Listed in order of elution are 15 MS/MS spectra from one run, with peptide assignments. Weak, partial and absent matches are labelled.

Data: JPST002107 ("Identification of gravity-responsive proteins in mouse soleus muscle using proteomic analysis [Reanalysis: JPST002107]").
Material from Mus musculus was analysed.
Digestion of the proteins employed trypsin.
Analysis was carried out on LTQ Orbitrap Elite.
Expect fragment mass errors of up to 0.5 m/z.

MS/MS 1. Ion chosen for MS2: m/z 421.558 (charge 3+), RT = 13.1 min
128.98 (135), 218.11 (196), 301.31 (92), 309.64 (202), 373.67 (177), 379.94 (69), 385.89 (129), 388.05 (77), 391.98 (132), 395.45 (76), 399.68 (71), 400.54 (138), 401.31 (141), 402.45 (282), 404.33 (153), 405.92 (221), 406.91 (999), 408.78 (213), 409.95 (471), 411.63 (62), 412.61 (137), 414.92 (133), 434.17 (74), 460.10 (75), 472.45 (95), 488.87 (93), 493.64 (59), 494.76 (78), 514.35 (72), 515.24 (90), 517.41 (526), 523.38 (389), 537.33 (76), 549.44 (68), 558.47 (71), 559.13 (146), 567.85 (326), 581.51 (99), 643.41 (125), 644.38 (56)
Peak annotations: [(218.11, "y2 +AK"), (434.17, "y4 +SE"), (402.45, "y7++ +LAK(cam)"), (517.41, "y9++ +DD"), (581.51, "y10++ +K"), (388.05, "y10+++"), (523.38, "b9++"), (559.13, "b10++ +A"), (514.35, "b9-H2O++")]
Candidate peptides:
1) TKDDLAK(cam)SEAK (30%)
2) (cam)-TKDDLAKSEAK (10%)
3) TK(cam)DDLAKSEAK (5%)
The site of the modification is ambiguous.
Measured neutral mass: 1261.652 Da

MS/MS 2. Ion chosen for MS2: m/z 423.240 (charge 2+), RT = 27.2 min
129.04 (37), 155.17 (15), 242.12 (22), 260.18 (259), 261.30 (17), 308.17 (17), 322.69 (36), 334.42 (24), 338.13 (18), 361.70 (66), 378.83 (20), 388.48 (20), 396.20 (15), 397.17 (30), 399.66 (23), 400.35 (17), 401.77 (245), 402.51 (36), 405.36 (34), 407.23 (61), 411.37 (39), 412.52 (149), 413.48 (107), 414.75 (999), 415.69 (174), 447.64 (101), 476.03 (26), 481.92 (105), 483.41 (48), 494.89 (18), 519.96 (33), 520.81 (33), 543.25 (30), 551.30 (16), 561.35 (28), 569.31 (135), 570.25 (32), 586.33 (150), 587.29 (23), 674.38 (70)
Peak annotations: -
Candidate peptides: unknown
Measured neutral mass: 844.465 Da

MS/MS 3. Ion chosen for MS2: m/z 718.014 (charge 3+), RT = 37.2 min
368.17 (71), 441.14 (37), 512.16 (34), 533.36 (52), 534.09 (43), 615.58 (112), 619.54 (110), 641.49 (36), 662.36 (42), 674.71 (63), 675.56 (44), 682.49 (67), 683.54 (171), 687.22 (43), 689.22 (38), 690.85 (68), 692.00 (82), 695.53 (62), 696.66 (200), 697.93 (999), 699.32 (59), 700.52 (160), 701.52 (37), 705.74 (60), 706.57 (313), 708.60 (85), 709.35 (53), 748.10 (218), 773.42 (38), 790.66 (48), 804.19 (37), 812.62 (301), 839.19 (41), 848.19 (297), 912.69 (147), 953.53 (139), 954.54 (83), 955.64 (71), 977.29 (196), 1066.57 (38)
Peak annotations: [(708.60, "y5"), (619.54, "y10++"), (683.54, "y11++ +Q"), (748.10, "y12++ +E"), (812.62, "y13++ +E"), (848.19, "y14++ +A"), (912.69, "y15++ +E"), (977.29, "y16++ +E"), (441.14, "b4-NH3"), (512.16, "b5-NH3")]
Candidate peptides:
1) QAEEAEEQSNTNLSK(carb)FRK (30%)
2) QAEEAEEQSNTNLSKFRK(carb) (5%)
The site of the modification is ambiguous.
Measured neutral mass: 2151.020 Da

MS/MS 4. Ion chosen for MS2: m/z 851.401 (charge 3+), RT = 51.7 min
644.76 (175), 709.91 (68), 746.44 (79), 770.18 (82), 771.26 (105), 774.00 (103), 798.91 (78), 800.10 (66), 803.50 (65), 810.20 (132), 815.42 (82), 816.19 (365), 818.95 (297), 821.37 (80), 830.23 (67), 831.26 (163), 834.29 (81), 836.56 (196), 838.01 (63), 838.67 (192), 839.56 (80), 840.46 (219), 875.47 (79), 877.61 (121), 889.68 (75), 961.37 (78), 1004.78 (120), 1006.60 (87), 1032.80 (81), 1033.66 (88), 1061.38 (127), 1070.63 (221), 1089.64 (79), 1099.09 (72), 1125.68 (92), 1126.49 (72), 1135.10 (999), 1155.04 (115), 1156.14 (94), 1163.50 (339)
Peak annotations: [(746.44, "y7"), (877.61, "y8 +M"), (1006.60, "y9 +E"), (889.68, "y15++"), (1004.78, "y17++ +TE"), (644.76, "b10++"), (774.00, "b12++ +EE"), (838.67, "b13++ +E"), (1061.38, "b17++ or y18-H2O++")]
Candidate peptides:
1) (cam)-VKEMTERLEDEEEMNAELTAK (15%)
2) VKEMTE(cam)RLEDEEEMNAELTAK (10%)
3) VKEMTERLED(cam)EEEMNAELTAK (10%)
4) VKEM(cam)TERLEDEEEMNAELTAK (10%)
The site of the modification is ambiguous.
Measured neutral mass: 2551.181 Da

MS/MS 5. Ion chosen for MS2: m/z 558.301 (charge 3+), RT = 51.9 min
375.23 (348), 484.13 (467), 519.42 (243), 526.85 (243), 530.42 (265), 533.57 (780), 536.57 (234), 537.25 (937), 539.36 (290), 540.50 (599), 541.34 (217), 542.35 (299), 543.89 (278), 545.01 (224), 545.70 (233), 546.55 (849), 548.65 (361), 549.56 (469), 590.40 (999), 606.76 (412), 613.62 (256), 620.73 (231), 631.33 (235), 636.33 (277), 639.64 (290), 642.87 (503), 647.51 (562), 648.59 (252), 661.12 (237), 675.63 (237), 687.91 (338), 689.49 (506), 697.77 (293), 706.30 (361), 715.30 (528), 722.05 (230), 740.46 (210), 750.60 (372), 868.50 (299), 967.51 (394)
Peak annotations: [(375.23, "y3 +LSR"), (590.40, "y5 +SQ"), (689.49, "y6 +V"), (687.91, "y12++"), (542.35, "b9++"), (706.30, "b12++ +SQL")]
Candidate peptides:
1) (cam)-QLDEKEALVSQLSR (35%)
Measured neutral mass: 1671.881 Da

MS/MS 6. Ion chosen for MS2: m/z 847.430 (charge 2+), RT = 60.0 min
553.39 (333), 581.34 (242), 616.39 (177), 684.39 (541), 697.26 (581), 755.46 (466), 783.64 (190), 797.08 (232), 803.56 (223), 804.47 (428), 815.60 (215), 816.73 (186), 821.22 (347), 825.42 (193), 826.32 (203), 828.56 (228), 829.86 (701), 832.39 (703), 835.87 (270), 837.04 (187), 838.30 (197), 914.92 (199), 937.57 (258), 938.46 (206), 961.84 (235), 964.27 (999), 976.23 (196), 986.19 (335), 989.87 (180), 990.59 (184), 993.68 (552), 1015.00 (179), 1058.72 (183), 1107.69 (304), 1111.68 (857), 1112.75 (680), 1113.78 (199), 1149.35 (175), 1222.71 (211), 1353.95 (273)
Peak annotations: [(553.39, "y4"), (684.39, "y5 +M"), (783.64, "y6 +V"), (993.68, "y8 +PL"), (1107.69, "y9 +N"), (1222.71, "y10 +D"), (755.46, "y13++ +GVM"), (838.30, "p-H2O++")]
Candidate peptides:
1) SPGVMDNPLVMHQLR (90%)
Chemical formula: C72H120N22O21S2 | Theoretical neutral mass: 1692.8440 Da | Measured neutral mass: 1692.845 Da | Stretches of unproven order: S1-P2, G3-M5, P8-L9, H12-R15

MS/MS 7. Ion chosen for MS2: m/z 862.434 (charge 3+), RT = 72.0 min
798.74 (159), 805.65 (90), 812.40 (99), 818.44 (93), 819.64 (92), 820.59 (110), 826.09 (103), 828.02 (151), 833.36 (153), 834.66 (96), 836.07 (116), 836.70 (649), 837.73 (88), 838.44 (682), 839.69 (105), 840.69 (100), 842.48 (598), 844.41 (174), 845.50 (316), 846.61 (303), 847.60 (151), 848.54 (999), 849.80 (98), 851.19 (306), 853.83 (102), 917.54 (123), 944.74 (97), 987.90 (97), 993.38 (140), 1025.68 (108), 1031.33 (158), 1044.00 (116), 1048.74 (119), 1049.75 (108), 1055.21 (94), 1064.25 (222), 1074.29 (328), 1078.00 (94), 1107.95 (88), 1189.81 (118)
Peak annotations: [(917.54, "y9"), (1048.74, "y10 +M")]
Candidate peptides:
1) (carb)-HATENKVKNLTEEMAGLDETIAK (15%)
2) HATENK(carb)VKNLTEEMAGLDETIAK (10%)
3) HATENKVK(carb)NLTEEMAGLDETIAK (10%)
The site of the modification is ambiguous.
Measured neutral mass: 2584.280 Da

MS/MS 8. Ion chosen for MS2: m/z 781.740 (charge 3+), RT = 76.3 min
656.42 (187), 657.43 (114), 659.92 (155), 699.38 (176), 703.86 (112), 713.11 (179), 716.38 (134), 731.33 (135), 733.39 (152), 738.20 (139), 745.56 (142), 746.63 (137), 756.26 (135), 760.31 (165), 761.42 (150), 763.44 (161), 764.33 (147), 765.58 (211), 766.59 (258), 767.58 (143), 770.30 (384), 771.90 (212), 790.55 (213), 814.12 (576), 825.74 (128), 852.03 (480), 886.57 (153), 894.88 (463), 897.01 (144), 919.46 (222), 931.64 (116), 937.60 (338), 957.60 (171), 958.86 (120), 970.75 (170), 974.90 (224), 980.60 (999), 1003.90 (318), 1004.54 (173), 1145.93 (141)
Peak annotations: [(733.39, "y6"), (790.55, "y7 +G"), (919.46, "y8 +E"), (745.56, "y13++"), (656.42, "b11++"), (713.11, "b12++ +L"), (970.75, "b17++"), (716.38, "y6-NH3")]
Candidate peptides:
1) (cam)-AKVKLEQQVDDLEGSLEQEK (10%)
2) AKVKLE(cam)QQVDDLEGSLEQEK (5%)
3) AKVKLEQQVD(cam)DLEGSLEQEK (5%)
4) AKVKLEQQVDD(cam)LEGSLEQEK (5%)
The site of the modification is ambiguous.
Measured neutral mass: 2342.198 Da

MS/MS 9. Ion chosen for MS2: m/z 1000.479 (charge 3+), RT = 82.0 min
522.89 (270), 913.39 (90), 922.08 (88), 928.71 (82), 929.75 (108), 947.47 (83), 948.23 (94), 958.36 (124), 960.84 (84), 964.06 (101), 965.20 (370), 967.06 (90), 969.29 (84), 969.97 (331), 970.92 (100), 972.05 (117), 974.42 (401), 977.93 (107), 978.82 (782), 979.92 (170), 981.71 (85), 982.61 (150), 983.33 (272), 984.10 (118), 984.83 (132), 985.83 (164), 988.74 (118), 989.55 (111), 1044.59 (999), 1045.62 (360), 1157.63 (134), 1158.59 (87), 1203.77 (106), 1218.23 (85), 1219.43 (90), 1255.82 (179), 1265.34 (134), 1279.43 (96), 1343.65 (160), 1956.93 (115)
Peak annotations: [(947.47, "y8"), (1044.59, "y9 +P"), (522.89, "y9++"), (1157.63, "y10 +L"), (1279.43, "y25++"), (1343.65, "y26++ +K"), (922.08, "b19++"), (978.82, "b20++ +L"), (913.39, "b19-NH3++ or b19-H2O++"), (1045.62, "y9 isotope"), (1158.59, "y10 isotope")]
Candidate peptides:
1) NAEKAGAGEVN(deam)GDVGDEDLLPGYLNDIPR (30%)
2) N(deam)AEKAGAGEVNGDVGDEDLLPGYLNDIPR (5%)
The site of the modification is ambiguous.
Measured neutral mass: 2998.415 Da

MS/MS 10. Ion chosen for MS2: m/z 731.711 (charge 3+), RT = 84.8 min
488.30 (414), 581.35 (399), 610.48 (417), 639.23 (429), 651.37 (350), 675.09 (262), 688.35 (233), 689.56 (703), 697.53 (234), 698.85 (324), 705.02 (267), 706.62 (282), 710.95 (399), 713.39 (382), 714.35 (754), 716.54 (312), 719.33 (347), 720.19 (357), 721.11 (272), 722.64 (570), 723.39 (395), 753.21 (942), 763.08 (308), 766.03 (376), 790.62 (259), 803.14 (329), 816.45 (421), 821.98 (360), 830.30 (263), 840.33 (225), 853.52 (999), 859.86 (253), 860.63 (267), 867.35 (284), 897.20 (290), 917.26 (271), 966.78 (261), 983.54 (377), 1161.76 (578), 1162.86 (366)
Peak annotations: -
Candidate peptides: no reliable match
Measured neutral mass: 2192.111 Da

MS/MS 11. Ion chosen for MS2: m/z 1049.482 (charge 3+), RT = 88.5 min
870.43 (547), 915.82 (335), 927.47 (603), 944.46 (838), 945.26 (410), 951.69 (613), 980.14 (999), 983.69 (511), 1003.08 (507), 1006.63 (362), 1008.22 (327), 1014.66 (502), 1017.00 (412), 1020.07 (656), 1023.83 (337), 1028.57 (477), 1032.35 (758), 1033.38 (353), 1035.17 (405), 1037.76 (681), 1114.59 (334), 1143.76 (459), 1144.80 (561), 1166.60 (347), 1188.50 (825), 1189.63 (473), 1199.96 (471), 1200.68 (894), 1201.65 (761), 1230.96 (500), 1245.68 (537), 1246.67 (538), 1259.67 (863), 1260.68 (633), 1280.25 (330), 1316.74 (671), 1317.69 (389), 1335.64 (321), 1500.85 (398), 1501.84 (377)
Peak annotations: -
Candidate peptides: no reliable match
Measured neutral mass: 3145.424 Da

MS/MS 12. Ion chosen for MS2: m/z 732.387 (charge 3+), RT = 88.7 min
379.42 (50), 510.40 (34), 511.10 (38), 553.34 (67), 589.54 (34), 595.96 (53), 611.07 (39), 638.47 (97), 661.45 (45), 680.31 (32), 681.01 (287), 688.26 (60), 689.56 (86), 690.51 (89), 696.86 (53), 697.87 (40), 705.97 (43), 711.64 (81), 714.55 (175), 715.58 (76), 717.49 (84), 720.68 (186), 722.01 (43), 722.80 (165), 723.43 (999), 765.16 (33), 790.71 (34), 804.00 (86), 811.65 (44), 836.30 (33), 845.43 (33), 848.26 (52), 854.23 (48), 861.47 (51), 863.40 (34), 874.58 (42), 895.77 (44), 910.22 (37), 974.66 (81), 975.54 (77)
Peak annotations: [(589.54, "y5"), (690.51, "y6 +T"), (874.58, "y8 +AL"), (910.22, "y17++"), (696.86, "b13++"), (804.00, "b15++ +LT"), (722.80, "y14-H2O++")]
Candidate peptides:
1) (cam)-GVYEKVGEATETALTTLVEK (55%)
2) GVYE(cam)KVGEATETALTTLVEK (5%)
The site of the modification is ambiguous.
Measured neutral mass: 2194.139 Da

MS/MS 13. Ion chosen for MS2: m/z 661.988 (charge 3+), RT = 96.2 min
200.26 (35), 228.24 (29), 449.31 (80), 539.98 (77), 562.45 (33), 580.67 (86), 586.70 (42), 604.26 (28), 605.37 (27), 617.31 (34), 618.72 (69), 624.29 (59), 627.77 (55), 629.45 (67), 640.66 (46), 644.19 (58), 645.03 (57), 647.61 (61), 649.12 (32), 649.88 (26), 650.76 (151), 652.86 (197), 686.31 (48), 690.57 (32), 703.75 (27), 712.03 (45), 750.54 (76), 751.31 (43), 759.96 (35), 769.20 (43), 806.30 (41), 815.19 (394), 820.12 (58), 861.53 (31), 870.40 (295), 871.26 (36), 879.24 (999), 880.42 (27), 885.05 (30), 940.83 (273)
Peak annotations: [(449.31, "y5"), (562.45, "y6 +L"), (690.57, "y7 +Q"), (750.54, "y14++"), (815.19, "y15++ +E"), (879.24, "y16++ +Q"), (228.24, "b2 +NL"), (712.03, "b12++"), (870.40, "y16-NH3++ or y16-H2O++")]
Candidate peptides:
1) NLQEEISDLTEQLGSTGK with a sodium ion in place of a proton (+21.982 Da) (unlocalised) (40%)
Measured neutral mass: 1982.942 Da

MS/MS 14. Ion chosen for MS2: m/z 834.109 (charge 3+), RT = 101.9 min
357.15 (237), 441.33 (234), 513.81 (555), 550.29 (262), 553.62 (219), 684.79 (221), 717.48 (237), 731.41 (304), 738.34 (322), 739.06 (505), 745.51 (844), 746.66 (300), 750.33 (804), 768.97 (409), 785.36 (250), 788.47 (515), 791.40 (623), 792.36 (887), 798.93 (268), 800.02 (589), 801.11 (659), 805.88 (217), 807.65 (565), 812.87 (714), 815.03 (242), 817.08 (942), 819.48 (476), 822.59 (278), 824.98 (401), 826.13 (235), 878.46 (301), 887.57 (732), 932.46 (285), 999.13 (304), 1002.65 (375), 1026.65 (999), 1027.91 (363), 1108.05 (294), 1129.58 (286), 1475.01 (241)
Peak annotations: -
Candidate peptides: not identified
Measured neutral mass: 2499.305 Da

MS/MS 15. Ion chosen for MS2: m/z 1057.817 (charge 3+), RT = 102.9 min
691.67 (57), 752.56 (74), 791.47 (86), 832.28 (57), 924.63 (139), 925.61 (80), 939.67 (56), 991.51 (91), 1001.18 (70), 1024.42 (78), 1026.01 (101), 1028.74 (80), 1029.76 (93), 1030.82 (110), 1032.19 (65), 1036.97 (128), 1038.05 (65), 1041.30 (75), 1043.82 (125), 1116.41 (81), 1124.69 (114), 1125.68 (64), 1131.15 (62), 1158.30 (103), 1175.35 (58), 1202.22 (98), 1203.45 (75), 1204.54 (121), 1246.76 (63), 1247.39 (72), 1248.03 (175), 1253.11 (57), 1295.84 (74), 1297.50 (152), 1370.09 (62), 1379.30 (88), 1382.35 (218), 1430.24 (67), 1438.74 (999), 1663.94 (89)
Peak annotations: [(752.56, "y6"), (924.63, "y8 +TA"), (1124.69, "y10 +AE"), (691.67, "y12++ +EQ"), (1247.39, "y22++"), (1175.35, "b21++"), (1041.30, "y19-H2O++"), (925.61, "y8 isotope"), (1125.68, "y10 isotope")]
Candidate peptides:
1) AIMTYVSC(cam)FYHAFAGAEQAETAANRIC(triox)K (35%)
Measured neutral mass: 3170.429 Da